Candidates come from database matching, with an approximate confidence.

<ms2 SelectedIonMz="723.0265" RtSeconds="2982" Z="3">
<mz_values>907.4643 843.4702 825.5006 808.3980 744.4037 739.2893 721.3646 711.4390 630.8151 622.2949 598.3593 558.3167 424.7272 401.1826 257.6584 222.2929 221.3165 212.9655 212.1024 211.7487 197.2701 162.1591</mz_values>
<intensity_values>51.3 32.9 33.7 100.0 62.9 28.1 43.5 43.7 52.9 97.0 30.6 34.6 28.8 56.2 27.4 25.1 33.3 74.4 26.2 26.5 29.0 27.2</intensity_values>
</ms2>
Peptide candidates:
#1 KLQDIINC[Propionamide]NM[Oxidation]VSVAQM[Oxidation]TR | highly likely
Modifications: propionamide on C8, oxidation on M10 and oxidation on M16
Molecular formula: C88H155N27O30S3
Calculated monoisotopic mass: 2166.0595 Da
Precursor error: -0.9 ppm
Intensity explained: 56%
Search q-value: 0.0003
Precursor neutral mass: 2166.058 Da
Order not fixed by the main ion series: K1-I5, N7-M10, A14-Q15, M16-R18
Ion assignments: 212.1024 is y3²⁺, 622.2949 is y5, 721.3646 is y6, 808.3980 is y7, 907.4643 is y8, 598.3593 is b5, 711.4390 is b6, 630.8151 is b10²⁺, 744.4037 is y7-CH4SO, 843.4702 is y8-CH4SO

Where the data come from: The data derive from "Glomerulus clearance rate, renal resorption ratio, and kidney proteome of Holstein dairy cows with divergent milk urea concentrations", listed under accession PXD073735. This sample is of Bos taurus origin. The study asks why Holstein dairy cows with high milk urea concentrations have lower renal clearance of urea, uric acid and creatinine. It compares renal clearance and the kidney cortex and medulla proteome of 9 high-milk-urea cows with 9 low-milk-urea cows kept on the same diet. Proteolysis: trypsin. MS used: Q Exactive HF.